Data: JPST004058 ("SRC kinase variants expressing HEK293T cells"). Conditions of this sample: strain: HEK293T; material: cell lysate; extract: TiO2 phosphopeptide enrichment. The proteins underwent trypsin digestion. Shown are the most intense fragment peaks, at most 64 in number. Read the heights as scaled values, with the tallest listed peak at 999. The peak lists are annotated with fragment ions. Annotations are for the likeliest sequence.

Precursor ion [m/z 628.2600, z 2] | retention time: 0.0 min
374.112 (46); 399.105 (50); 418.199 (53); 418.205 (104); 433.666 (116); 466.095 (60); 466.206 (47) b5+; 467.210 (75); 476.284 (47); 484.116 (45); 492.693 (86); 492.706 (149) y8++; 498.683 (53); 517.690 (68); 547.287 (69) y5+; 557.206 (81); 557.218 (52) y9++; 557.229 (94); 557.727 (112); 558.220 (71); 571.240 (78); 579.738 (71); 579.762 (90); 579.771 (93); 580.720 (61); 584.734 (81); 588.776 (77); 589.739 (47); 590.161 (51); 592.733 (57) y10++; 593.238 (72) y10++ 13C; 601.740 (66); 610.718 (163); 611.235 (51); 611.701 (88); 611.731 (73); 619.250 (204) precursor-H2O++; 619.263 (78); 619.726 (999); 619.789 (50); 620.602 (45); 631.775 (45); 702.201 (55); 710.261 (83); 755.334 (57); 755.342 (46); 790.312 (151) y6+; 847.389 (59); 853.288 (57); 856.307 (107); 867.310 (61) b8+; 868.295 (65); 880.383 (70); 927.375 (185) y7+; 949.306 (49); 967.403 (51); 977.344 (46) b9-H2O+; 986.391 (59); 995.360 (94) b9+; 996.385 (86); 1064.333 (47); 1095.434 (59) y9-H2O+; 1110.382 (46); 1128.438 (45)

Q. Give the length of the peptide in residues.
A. The peptide is 11 residues long.

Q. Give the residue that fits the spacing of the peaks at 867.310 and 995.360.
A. The interval measures 128.050 and matches glutamine (Q), residue mass 128.059.

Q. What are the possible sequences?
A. AAEGHY[Phospho]ASQNK, near certain, 99%

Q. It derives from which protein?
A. Angiomotin-like protein 1 (AMOTL1, Q8IY63), residues 541 to 551.